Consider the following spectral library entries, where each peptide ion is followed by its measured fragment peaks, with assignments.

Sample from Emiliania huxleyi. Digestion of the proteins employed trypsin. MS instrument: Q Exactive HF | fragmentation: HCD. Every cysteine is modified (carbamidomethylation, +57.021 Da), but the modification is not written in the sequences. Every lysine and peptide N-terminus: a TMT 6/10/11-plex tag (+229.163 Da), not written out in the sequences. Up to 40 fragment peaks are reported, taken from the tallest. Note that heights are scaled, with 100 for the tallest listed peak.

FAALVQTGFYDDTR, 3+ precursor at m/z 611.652
101.072	11	imm Q
103.055	5	?
110.072	5	?
120.081	70	imm F
136.076	45	imm Y
155.082	5	?
158.093	10	y1-NH3
175.119	17	y1
177.102	5	?
183.149	9	?
195.077	6	?
212.103	8	?
213.087	10	?
215.139	5	?
228.135	6	internal VQ
230.170	57	whole tag
232.141	6	?
248.181	14	?
252.098	7	?
259.140	6	y2-NH3
269.125	6	?
276.167	82	y2
301.208	9	?
349.244	5	a1
376.276	27	?
377.239	17	b1
391.194	9	y3
414.292	7	?
420.281	7	a2
448.276	44	b2
491.319	6	a3
518.310	5	?
519.313	100	b3
588.358	5	?
604.403	8	a4
632.397	80	b4
669.284	8	y5
728.415	7	?
731.465	11	b5
873.375	5	y7
Confidence in the match: 99%

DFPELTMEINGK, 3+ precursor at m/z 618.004
102.056	4	imm E
104.053	14	imm M
120.081	27	imm F
132.102	4	?
136.076	14	?
157.097	12	?
173.150	7	?
175.119	14	?
186.153	5	?
188.160	6	?
197.129	22	internal LT-H2O
205.101	8	internal TM-CO
215.139	8	internal LT
227.103	7	internal PE
230.170	100	whole tag
233.096	9	internal TM
247.197	5	?
248.181	16	?
261.091	10	internal ME
270.109	7	?
273.213	6	?
343.255	11	?
345.197	19	b1
376.276	55	y1
433.298	48	y2
457.745	9	?
464.271	7	a2
466.750	7	?
473.329	5	?
489.360	5	?
492.266	28	b2
530.314	13	y3-NH3
547.341	44	y3
563.304	6	?
643.398	5	y4-NH3
660.425	10	y4
690.366	6	a4
718.362	35	b4
831.446	10	b5
914.483	15	b6-H2O
Confidence in the match: 99%

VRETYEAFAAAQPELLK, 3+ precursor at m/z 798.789
115.087	7	?
120.081	43	imm F
136.076	12	imm Y
173.150	7	?
175.119	10	?
183.149	7	?
186.153	7	?
188.160	8	?
199.108	18	internal PE-CO
219.113	6	internal AF
227.103	27	internal PE
230.171	100	whole tag
248.181	16	?
301.244	8	a1
315.260	6	?
329.239	8	b1
338.135	8	?
340.187	14	internal PEL
343.255	7	?
376.276	94	y1
415.735	7	?
425.753	7	?
447.313	7	?
489.360	36	y2
490.274	7	?
504.272	29	b6^2
539.791	42	b7^2
557.350	21	?
577.354	7	?
599.327	16	?
602.445	28	y3
613.325	47	b8^2
648.844	48	b9^2
669.405	8	?
684.362	19	b10^2
686.392	15	?
731.487	8	y4
828.540	29	y5
1007.537	10	b6
1078.575	11	b7
Confidence in the match: 99%

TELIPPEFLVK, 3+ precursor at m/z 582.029
102.056	8	imm E
120.081	82	imm F
136.076	6	?
159.092	7	?
173.150	6	?
175.119	6	?
176.160	6	?
195.113	23	internal PP
199.108	18	internal PE-CO
199.181	9	?
227.103	35	internal PE
230.170	71	whole tag
233.165	12	?
245.186	12	?
248.181	15	?
296.161	7	?
324.156	34	internal PPE
331.218	11	b1
374.171	14	internal PEF
376.276	100	y1
400.276	7	?
432.266	11	a2
443.229	11	?
460.261	76	b2
471.224	10	internal PPEF
475.345	81	y2
529.827	11	y7^2
533.259	7	?
545.350	14	a3
573.345	80	b3
588.429	26	y3
658.434	9	a4
686.429	48	b4
701.383	7	?
705.308	27	?
706.311	37	?
735.497	12	y4
804.377	11	?
805.379	17	?
918.464	7	?
Confidence in the match: 99%

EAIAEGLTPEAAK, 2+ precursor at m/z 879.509
173.150	10	?
175.119	10	?
176.160	8	?
186.153	11	?
188.160	10	?
199.108	5	internal TP
227.103	5	internal PE
229.167	5	?
230.170	100	whole tag
248.181	8	?
273.212	8	?
290.146	5	?
298.140	5	internal PEA
301.208	4	?
301.244	4	?
317.202	6	?
331.218	20	a1
343.254	6	?
345.197	5	?
359.213	39	b1
376.276	31	y1
402.255	14	a2
430.250	51	b2
445.261	5	?
447.312	14	y2
463.308	6	?
515.339	8	a3
518.350	15	y3
529.318	3	?
543.334	22	b3
547.301	7	?
614.372	17	b4
743.417	10	b5
744.446	23	y5
800.435	11	b6
845.494	5	y6
902.513	6	?
913.518	5	b7
1014.566	5	b8
1015.596	5	y8
Confidence in the match: 99%

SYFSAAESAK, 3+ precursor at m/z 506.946
102.055	5	imm E
110.072	7	?
120.081	13	imm F
136.076	21	imm Y
169.134	8	?
173.150	7	?
175.119	15	?
176.160	7	?
186.153	5	?
188.160	6	?
197.129	4	?
230.170	100	whole tag
240.171	5	?
248.181	21	?
301.207	5	?
315.259	10	?
317.202	5	b1
343.254	11	?
349.244	5	?
372.245	5	?
376.276	35	y1
377.239	8	?
388.240	5	?
395.737	40	?
447.313	8	y2
471.313	4	?
475.282	9	?
480.266	8	b2
490.320	4	?
523.308	5	?
534.345	9	y3
551.303	12	?
556.366	5	?
622.340	7	?
627.335	4	b3
637.388	6	?
696.356	5	b4-H2O
714.366	4	b4
856.485	5	?
858.502	4	?
Confidence in the match: 99%